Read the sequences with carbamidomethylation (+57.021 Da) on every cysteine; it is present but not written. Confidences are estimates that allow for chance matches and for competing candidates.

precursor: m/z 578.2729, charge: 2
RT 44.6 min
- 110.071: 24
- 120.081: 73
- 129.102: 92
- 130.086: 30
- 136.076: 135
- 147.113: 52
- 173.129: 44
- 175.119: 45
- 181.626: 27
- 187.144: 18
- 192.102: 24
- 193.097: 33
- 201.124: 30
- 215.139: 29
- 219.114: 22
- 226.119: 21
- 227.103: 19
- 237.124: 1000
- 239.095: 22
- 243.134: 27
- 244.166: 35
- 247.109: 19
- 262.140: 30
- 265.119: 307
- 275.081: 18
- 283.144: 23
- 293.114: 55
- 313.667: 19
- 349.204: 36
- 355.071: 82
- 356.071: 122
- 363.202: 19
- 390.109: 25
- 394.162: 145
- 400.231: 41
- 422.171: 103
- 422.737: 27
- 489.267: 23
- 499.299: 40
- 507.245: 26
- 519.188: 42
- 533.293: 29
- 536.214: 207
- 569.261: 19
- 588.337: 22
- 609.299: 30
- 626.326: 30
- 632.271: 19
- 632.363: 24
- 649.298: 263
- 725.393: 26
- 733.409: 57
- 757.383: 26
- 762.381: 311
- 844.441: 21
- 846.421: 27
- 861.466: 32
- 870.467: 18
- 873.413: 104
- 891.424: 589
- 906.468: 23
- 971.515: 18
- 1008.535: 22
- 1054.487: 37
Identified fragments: y1 147.113; y2 262.140; y3 422.171; y4 536.214; y5 649.298; y6 762.381; y7 891.424; y8 1054.487; b2 265.119; b3 394.162; b4 507.245; y1-18 129.102; y1-17 130.086; y4-17 519.188; y5-17 632.271; y7-18 873.413; b2-18 247.109; a2 237.124; p-18^2 569.261; int EL-28 215.139; int EL 243.134; int NC 275.081; int YE 293.114; int NCD 390.109; Y immonium 136.076
Shortlist: {"TYELLNCDK": "99%"}
Mods: only the fixed ones; Precursor error: +3.0 ppm

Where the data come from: The sample is from Cricetulus griseus. Experimental condition: strain: CHO-K1GS (non-antibody producing); material: cell pellet; medium: CD FortiCHO with 4 mM L-glutamine; treatment: cycloheximide before harvest; dose: 100 µg/ml for 5 min; time: 96 h (exponential phase). Digestion: trypsin. MS/MS on Orbitrap Eclipse, fragmentation by HCD.